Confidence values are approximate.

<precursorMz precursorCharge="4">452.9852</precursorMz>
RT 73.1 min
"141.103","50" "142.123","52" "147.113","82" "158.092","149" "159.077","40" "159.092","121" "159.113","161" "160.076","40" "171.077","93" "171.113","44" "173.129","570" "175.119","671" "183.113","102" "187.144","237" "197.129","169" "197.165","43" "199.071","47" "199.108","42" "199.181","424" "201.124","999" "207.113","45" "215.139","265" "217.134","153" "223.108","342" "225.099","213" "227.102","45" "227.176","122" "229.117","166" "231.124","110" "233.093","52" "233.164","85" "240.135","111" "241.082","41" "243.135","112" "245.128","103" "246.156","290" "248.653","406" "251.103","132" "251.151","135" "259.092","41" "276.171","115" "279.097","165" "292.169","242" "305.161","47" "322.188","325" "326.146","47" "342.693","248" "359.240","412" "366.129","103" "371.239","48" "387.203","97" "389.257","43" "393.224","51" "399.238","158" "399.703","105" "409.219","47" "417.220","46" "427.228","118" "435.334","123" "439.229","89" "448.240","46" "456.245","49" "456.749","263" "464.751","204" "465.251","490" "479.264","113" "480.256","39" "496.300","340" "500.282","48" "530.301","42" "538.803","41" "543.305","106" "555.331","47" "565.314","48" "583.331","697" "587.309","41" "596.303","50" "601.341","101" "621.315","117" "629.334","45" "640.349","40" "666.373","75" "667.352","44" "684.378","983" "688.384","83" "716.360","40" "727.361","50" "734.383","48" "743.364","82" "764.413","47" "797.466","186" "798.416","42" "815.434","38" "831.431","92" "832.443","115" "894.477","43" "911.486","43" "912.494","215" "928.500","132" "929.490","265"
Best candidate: FKLEESYDLTSHLAR
Confidence in the match: 99%
PTMs: none; Chemical formula: C81H125N21O26; Calculated mass: 1807.9105 Da; Precursor mass error: +0.7 ppm; Backbone bonds with an ion: 11 of 14; Neutral mass: 1807.912 Da; Order not shown by the fragments: E4-Y7
Fragment ions: 158.09 [y1-17]; 175.12 [y1]; 246.16 [y2]; 248.65 [y4^2+]; 276.17 [b2]; 292.17 [y5^2+]; 322.19 [int(HLA)]; 326.15 [int(TSH)]; 342.69 [y6^2+]; 359.24 [y3]; 366.13 [int(SYD)]; 389.26 [b3]; 399.24 [y7^2+]; 409.22 [int(SHLA)]; 439.23 [int(LTSH)]; 448.24 [y8-17^2+]; 456.75 [y8^2+]; 496.30 [y4]; 500.28 [b4-18]; 565.31 [y5-18]; 583.33 [y5]; 629.33 [b5-18]; 666.37 [y6-18]; 667.35 [y6-17]; 684.38 [y6]; 716.36 [b6-18]; 797.47 [y7]; 831.43 [y14^2+]; 894.48 [y8-18]; 912.49 [y8]

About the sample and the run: Species: Equus caballus. Proteolysis was carried out with trypsin. The spectra were recorded with HCD fragmentation.